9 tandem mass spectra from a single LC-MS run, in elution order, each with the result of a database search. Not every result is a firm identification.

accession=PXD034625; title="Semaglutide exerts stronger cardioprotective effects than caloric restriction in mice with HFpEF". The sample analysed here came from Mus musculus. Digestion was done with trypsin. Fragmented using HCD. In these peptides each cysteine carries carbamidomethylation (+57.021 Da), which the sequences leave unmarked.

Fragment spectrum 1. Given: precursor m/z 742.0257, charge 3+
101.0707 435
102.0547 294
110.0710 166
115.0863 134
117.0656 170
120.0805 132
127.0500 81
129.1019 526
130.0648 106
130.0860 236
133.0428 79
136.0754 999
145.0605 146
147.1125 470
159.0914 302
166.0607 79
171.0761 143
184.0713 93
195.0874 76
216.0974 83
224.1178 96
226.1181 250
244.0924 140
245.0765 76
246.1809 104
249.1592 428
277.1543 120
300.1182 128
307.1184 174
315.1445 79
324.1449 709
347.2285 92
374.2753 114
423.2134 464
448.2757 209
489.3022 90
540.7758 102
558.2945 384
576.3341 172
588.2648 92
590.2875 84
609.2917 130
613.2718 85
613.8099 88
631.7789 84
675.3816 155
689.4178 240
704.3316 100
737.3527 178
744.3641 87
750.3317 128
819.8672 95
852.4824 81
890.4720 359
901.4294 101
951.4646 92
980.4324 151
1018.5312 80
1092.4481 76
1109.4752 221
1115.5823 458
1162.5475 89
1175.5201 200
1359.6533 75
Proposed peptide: WHVWQQDEPQSQWDKVK (0.99)
Calculated mass: 2223.0498 Da
Annotated peaks: [(101.07, "Imm-Q"), (102.05, "Imm-E"), (110.07, "Imm-H"), (129.10, "y1-H2O"), (130.09, "y1-NH3"), (147.11, "y1"), (159.09, "Imm-W"), (216.10, "internal QS"), (226.12, "internal PQ"), (244.09, "internal QD"), (245.08, "internal DE"), (246.18, "y2"), (315.14, "internal WQ"), (324.14, "b2"), (374.28, "y3"), (423.21, "b3"), (489.30, "y4"), (558.29, "y9++"), (609.29, "b4"), (613.81, "y10-H2O++"), (675.38, "y5"), (737.35, "b5"), (744.36, "y12++"), (890.47, "y7"), (901.43, "y14++"), (980.43, "b7"), (1018.53, "y8"), (1092.45, "b8-NH3"), (1109.48, "b8"), (1115.58, "y9"), (1359.65, "y11")]

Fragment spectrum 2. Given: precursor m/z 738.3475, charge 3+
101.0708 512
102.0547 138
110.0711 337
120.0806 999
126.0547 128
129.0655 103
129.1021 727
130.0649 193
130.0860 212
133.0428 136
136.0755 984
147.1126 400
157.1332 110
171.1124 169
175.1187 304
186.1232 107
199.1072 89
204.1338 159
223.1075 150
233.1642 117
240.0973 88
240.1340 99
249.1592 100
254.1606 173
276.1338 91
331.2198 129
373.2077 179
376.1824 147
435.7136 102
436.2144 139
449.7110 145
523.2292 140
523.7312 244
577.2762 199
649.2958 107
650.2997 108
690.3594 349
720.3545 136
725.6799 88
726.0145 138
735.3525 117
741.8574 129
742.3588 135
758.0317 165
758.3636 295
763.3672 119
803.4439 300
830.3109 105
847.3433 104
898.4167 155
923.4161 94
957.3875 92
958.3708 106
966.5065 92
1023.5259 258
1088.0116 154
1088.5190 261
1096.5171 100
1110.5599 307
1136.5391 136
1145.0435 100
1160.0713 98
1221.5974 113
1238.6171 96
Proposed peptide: Q(-nh3)KENGCFQQSGYLLNNAMK (0.20); or QKEN(-nh3)GCFQQSGYLLNNAMK (0.20)
The doubt is over which residue is modified.
Annotated peaks for the first candidate: [(101.07, "Imm-Q"), (102.05, "Imm-E"), (120.08, "Imm-F"), (129.10, "y1-H2O"), (130.09, "y1-NH3"), (133.04, "Imm-C(cam)"), (136.08, "Imm-Y"), (147.11, "y1"), (223.11, "b2-NH3"), (240.13, "b2"), (577.28, "y5"), (690.36, "y6"), (803.44, "y7"), (830.31, "b7-NH3"), (847.34, "b7"), (957.39, "b8-H2O"), (958.37, "b8-NH3"), (966.51, "y8"), (1023.53, "y9"), (1110.56, "y10"), (1221.60, "y11-NH3"), (1238.62, "y11")]

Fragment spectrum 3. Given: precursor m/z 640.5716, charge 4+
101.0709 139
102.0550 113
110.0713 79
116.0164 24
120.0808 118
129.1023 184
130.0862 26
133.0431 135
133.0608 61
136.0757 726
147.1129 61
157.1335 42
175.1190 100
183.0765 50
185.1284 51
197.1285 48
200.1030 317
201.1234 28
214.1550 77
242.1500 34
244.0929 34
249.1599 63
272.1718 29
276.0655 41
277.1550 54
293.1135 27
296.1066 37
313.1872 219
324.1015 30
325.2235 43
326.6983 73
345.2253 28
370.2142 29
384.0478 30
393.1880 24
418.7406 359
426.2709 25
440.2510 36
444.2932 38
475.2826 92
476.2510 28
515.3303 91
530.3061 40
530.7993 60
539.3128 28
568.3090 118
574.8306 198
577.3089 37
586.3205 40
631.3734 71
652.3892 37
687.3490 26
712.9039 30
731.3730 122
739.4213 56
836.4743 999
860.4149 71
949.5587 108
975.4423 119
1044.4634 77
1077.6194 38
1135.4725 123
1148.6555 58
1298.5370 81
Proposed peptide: KPVDQYEDCYLAQIPSHAVVAR (0.75)
Annotated peaks: [(101.07, "Imm-Q"), (102.06, "Imm-E"), (110.07, "Imm-H"), (133.04, "Imm-C(cam)"), (136.08, "Imm-Y"), (157.13, "internal LA-CO"), (175.12, "y1"), (185.13, "internal LA"), (197.13, "internal PV"), (200.10, "internal AQ"), (214.16, "internal QI-CO"), (242.15, "internal QI"), (244.09, "internal DQ"), (249.16, "internal YL-CO"), (276.07, "internal DC"), (277.16, "internal YL"), (293.11, "internal YE"), (296.11, "internal CY-CO"), (313.19, "internal LAQ"), (324.10, "internal CY"), (325.22, "b3"), (326.70, "y6++"), (345.23, "y3"), (370.21, "y7++"), (393.19, "internal PSHA"), (418.74, "y8++"), (426.27, "internal LAQI"), (440.25, "b4"), (444.29, "y4"), (475.28, "y9++"), (476.25, "internal YLAQ"), (515.33, "y5"), (530.31, "y10-H2O++"), (530.80, "y10-NH3++"), (539.31, "y10++"), (568.31, "b5"), (574.83, "y11++"), (631.37, "y12++"), (652.39, "y6"), (712.90, "y13++"), (731.37, "b6"), (739.42, "y7"), (836.47, "y8"), (860.41, "b7"), (949.56, "y9"), (975.44, "b8"), (1077.62, "y10"), (1135.47, "b9"), (1148.66, "y11"), (1298.54, "b10")]

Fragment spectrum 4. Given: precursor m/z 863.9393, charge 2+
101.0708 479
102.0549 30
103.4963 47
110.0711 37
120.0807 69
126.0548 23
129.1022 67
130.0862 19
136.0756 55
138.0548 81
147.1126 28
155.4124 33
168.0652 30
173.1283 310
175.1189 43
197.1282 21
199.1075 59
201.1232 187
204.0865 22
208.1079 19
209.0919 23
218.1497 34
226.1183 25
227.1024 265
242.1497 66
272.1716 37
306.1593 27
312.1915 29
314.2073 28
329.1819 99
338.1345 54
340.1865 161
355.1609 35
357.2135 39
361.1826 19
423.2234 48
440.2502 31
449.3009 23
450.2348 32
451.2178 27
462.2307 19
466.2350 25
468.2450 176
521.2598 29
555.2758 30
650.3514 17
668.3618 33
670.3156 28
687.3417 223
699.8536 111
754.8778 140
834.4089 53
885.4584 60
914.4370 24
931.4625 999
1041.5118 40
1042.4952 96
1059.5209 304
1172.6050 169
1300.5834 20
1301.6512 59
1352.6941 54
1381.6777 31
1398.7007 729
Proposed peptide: SLQPEIQPFPQTAS(fo)R (0.85)
Calculated mass: 1725.8686 Da
Annotated peaks: [(101.07, "Imm-Q"), (102.05, "Imm-E"), (120.08, "Imm-F"), (173.13, "a2"), (175.12, "y1"), (199.11, "internal PE-CO"), (201.12, "b2"), (209.09, "internal PE-H2O"), (226.12, "internal QP"), (227.10, "internal PE"), (242.15, "internal LQ"), (329.18, "b3"), (340.19, "internal PEI"), (355.16, "internal QPE"), (361.18, "y3"), (462.23, "y4"), (466.24, "y8++"), (468.25, "internal LQPE"), (521.26, "y9-H2O++"), (555.28, "b5"), (650.35, "b6-H2O"), (668.36, "b6"), (670.32, "y6-NH3"), (687.34, "y6"), (699.85, "y12++"), (754.88, "y13-H2O++"), (834.41, "y7"), (914.44, "y8-NH3"), (931.46, "y8"), (1041.51, "y9-H2O"), (1042.50, "y9-NH3"), (1059.52, "y9"), (1172.61, "y10"), (1301.65, "y11"), (1381.68, "y12-NH3"), (1398.70, "y12")]

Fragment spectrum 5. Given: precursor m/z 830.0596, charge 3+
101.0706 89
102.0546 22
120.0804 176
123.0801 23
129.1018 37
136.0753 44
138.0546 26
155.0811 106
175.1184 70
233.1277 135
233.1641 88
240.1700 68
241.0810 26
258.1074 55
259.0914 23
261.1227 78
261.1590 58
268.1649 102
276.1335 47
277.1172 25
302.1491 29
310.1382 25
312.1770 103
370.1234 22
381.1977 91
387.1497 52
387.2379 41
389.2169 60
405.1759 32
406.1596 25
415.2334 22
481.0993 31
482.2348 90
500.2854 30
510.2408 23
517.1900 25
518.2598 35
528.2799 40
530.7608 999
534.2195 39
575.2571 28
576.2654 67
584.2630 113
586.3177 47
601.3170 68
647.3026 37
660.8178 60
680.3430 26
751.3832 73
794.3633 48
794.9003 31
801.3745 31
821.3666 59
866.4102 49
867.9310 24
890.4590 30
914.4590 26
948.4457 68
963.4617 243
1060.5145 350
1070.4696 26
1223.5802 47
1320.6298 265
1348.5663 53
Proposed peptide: LFQEEFPGIPYPP(ox)DAAVECHR (0.45); or LFQEEFP(ox)GIPYPPDAAVECHR (0.10)
The doubt is over which residue is modified.
Annotated peaks for the first candidate: [(101.07, "Imm-Q"), (102.05, "Imm-E"), (120.08, "Imm-F"), (136.08, "Imm-Y"), (175.12, "y1"), (233.16, "a2"), (261.16, "b2"), (312.18, "y2"), (389.22, "b3"), (518.26, "b4"), (575.26, "y10-H2O++"), (584.26, "y10++"), (647.30, "b5"), (794.36, "b6"), (948.45, "b8"), (1070.47, "y9")]

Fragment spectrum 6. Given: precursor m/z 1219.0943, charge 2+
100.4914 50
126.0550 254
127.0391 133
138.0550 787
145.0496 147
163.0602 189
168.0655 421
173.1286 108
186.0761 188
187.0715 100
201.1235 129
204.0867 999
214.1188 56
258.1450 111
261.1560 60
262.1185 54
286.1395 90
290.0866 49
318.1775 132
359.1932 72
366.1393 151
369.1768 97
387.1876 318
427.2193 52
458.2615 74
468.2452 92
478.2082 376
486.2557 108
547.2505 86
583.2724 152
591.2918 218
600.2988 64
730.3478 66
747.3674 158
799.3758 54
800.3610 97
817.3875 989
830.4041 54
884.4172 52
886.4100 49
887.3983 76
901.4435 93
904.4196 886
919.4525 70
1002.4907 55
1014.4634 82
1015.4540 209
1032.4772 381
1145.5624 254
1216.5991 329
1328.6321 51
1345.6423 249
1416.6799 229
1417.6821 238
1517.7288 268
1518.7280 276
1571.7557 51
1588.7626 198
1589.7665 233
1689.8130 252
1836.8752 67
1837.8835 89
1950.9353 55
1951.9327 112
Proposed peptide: SLGEVNFTATAEALQSPELCGNK as its M+1 isotope (0.99)
Calculated mass: 2435.1639 Da
Annotated peaks: [(173.13, "a2"), (187.07, "internal GE"), (201.12, "b2"), (214.12, "internal VN"), (258.15, "b3"), (261.16, "y2"), (262.12, "internal NF"), (286.14, "internal GEV"), (318.18, "y3"), (359.19, "a4"), (369.18, "b4-H2O"), (387.19, "b4"), (427.22, "internal SPEL"), (458.26, "a5"), (468.25, "b5-H2O"), (478.21, "y4"), (486.26, "b5"), (583.27, "b6-NH3"), (591.29, "y5"), (600.30, "b6"), (730.35, "b7-NH3"), (747.37, "b7"), (799.38, "y7-H2O"), (800.36, "y7-NH3"), (817.39, "y7"), (830.40, "b8-H2O"), (886.41, "y8-H2O"), (887.40, "y8-NH3"), (901.44, "b9-H2O"), (904.42, "y8"), (919.45, "b9"), (1002.49, "b10-H2O"), (1014.46, "y9-H2O"), (1015.45, "y9-NH3"), (1032.48, "y9"), (1145.56, "y10"), (1216.60, "y11"), (1345.64, "y12"), (1416.68, "y13"), (1417.68, "y13 isotope"), (1517.73, "y14"), (1518.73, "y14 isotope"), (1588.76, "y15"), (1589.77, "y15 isotope"), (1689.81, "y16"), (1836.88, "y17"), (1837.88, "y17 isotope"), (1950.94, "y18"), (1951.93, "y18 isotope")]

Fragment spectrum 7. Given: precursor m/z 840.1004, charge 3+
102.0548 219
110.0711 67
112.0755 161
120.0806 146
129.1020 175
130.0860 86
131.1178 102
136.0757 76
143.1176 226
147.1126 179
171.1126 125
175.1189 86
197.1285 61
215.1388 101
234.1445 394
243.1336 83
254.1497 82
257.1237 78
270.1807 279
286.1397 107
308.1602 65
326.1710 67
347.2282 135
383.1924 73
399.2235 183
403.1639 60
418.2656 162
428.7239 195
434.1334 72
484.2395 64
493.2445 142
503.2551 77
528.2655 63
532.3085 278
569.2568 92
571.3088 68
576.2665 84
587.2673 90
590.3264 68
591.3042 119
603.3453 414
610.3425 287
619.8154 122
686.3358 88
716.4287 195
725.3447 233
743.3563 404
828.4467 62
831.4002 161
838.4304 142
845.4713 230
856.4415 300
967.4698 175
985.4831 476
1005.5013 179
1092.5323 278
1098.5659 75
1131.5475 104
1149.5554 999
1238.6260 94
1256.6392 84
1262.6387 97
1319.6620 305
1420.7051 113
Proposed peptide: (fo)-IKEEGTGIELTGIGSCEIANALSK (0.90)
Calculated mass: 2517.2632 Da
Annotated peaks: [(102.05, "Imm-E"), (129.10, "y1-H2O"), (130.09, "y1-NH3"), (143.12, "internal GI-CO"), (147.11, "y1"), (171.11, "internal GI"), (197.13, "internal LT-H2O"), (215.14, "internal LT"), (234.14, "y2"), (243.13, "internal IE"), (257.12, "internal ANA"), (270.18, "b2"), (347.23, "y3"), (399.22, "b3"), (403.16, "internal CEI"), (418.27, "y4"), (428.72, "b8++"), (434.13, "internal GSCE"), (484.24, "b9-H2O++"), (493.24, "b9++"), (503.26, "y9++"), (528.27, "b4"), (532.31, "y5"), (591.30, "b11-H2O++"), (603.35, "y6"), (619.82, "b12-H2O++"), (686.34, "b6"), (716.43, "y7"), (725.34, "b7-H2O"), (743.36, "b7"), (828.45, "y8-NH3"), (838.43, "b8-H2O"), (845.47, "y8"), (856.44, "b8"), (967.47, "b9-H2O"), (985.48, "b9"), (1005.50, "y9"), (1092.53, "y10"), (1098.57, "b10"), (1131.55, "y11-H2O"), (1149.56, "y11"), (1238.63, "b12-H2O"), (1256.64, "b12"), (1262.64, "y12"), (1319.66, "y13"), (1420.71, "y14")]

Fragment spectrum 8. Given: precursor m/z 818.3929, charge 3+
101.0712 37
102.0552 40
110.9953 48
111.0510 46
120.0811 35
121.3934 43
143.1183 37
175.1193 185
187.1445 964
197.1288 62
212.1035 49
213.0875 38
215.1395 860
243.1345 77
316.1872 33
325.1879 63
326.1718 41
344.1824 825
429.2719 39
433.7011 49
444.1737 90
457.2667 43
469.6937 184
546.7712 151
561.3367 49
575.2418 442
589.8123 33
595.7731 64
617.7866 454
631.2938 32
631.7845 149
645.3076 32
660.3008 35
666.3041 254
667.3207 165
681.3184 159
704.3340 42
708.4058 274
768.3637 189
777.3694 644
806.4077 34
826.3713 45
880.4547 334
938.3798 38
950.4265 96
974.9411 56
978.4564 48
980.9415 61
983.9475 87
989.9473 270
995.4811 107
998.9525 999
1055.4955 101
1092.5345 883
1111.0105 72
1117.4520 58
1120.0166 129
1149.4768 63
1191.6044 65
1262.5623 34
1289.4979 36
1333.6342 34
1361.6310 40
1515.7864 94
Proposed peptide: TLEIPGSSDPNIVPDGDFSSLVR and a potassium ion in place of a proton (+37.956 Da), position not fixed by the fragments (0.90)
Annotated peaks: [(102.06, "Imm-E"), (120.08, "Imm-F"), (175.12, "y1"), (187.14, "a2"), (197.13, "b2-H2O"), (212.10, "internal PN"), (213.09, "internal PD"), (215.14, "b2"), (243.13, "internal LE"), (316.19, "a3"), (325.19, "internal PNI"), (326.17, "b3-H2O"), (344.18, "b3"), (429.27, "a4"), (457.27, "b4"), (546.77, "y10++"), (561.34, "y5"), (708.41, "y6"), (806.41, "y7-NH3"), (826.37, "y15-NH3++"), (880.45, "y8"), (950.43, "y18++"), (978.46, "y9-NH3"), (989.95, "y19-H2O++"), (995.48, "y9"), (998.95, "y19++"), (1055.50, "y20++"), (1092.53, "y10"), (1111.01, "y21-H2O++"), (1120.02, "y21++"), (1149.48, "b11"), (1191.60, "y11"), (1262.56, "b12"), (1333.63, "a13"), (1361.63, "b13"), (1515.79, "y14")]

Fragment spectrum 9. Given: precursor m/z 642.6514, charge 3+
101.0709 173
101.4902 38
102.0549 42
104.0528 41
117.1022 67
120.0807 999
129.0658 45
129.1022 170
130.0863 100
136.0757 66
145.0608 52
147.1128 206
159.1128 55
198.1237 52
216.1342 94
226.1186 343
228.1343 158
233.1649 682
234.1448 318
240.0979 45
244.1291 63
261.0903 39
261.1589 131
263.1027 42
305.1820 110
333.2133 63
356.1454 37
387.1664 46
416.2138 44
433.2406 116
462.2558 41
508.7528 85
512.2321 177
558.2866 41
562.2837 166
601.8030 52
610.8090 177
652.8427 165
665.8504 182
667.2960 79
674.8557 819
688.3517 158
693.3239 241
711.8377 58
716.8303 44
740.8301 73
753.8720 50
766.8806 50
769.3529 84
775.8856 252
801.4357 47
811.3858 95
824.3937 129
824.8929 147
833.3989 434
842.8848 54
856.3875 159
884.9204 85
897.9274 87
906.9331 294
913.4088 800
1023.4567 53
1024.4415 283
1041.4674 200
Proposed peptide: LFDSDPITVVLPEEVSK with a calcium ion in place of two protons (+37.947 Da) (unlocalised) (0.90)
Annotated peaks: [(102.05, "Imm-E"), (120.08, "Imm-F"), (129.10, "y1-H2O"), (130.09, "y1-NH3"), (147.11, "y1"), (216.13, "y2-H2O"), (233.16, "a2"), (234.14, "y2"), (261.16, "b2"), (263.10, "internal FD"), (333.21, "y3"), (356.15, "internal PEE"), (462.26, "y4"), (688.35, "y6"), (766.88, "y14-H2O++"), (775.89, "y14++"), (801.44, "y7"), (824.39, "y15-H2O++"), (824.89, "y15-NH3++"), (833.40, "y15++"), (897.93, "y16-H2O++"), (906.93, "y16++")]